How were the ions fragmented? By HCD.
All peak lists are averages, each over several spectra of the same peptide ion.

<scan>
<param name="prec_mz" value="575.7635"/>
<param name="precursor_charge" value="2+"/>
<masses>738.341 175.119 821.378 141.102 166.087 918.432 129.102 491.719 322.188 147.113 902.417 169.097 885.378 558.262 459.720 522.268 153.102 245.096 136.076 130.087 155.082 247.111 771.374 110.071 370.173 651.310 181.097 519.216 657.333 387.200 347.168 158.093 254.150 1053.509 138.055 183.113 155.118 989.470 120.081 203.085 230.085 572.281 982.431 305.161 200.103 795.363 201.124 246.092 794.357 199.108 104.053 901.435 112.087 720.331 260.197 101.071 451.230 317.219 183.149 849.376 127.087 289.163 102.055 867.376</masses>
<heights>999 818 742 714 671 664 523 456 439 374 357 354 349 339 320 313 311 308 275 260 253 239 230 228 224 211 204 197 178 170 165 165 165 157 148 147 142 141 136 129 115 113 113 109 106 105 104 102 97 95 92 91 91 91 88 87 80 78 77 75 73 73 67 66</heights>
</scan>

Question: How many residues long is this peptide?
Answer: 10 amino acid residues.

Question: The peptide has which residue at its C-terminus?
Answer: R, arginine.

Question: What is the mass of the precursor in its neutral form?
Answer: In daltons, 1149.512, from (m/z − 1.00728) × 2.

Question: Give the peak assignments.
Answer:
175.119  y1 +R
322.188  y2 +F
451.230  y3 +E
522.268  y4 +A
651.310  y5 +E
738.341  y6 +S
885.378  y7 +M[Oxidation]
982.431  y8 +P
491.719  y8(2+)
169.097  b2 +PA
158.093  y1-NH3
305.161  y2-NH3
720.331  y6-H2O
821.378  y7-CH4SO
918.432  y8-CH4SO
459.720  y8-CH4SO(2+)
989.470  y9-CH4SO
141.102  a2
102.055  imm. E
104.053  imm. M
112.087  imm. R-NH3
120.081  imm. F

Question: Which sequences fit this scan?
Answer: PAPM[Oxidation]SEAEFR [99%]

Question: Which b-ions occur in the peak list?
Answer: b2.